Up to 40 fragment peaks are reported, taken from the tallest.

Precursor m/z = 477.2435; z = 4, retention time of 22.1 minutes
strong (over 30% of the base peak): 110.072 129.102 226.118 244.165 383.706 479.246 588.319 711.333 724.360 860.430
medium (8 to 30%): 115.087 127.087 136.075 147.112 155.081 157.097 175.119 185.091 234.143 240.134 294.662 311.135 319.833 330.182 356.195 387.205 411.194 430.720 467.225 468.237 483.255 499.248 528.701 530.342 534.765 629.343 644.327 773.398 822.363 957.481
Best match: KEPQPSGPQPSGGAGGGGGKR (probable, 90%)
Elemental formula: C78H128N28O28
Intensity explained: 58%
Backbone bonds with an ion: 8 of 20
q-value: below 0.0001
Species: Mus musculus
Order taken from the database: K1-Q4, P5-G7, P8-Q9, G15-K20
Marked peaks: internal GP-CO at 127.09, internal GP at 155.08, internal PS-CO at 157.10, y(1) at 175.12, internal PS at 185.09, internal PQ at 226.12, b(2)-H2O at 240.13, y(7)^2 at 294.66, y(12)^3 at 319.83, y(8)^2 at 330.18, y(10)^2 at 387.21, y(11)^2 at 430.72, internal PQPSG at 467.23, y(12)^2 at 479.25, b(4) at 483.26, y(13)-NH3^2 at 534.77, y(7) at 588.32, b(7) at 724.36, y(10) at 773.40, y(11) at 860.43, y(12) at 957.48

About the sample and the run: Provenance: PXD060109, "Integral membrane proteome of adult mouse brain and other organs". Taxon: Mus musculus. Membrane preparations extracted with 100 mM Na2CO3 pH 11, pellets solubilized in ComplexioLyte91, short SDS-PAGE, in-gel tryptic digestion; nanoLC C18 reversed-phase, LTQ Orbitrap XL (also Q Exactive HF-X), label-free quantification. Sample details: genotype: wild type; material: forebrain; extract: integral membrane fraction (carbonate-extracted); time: adult. The enzyme used for digestion was trypsin.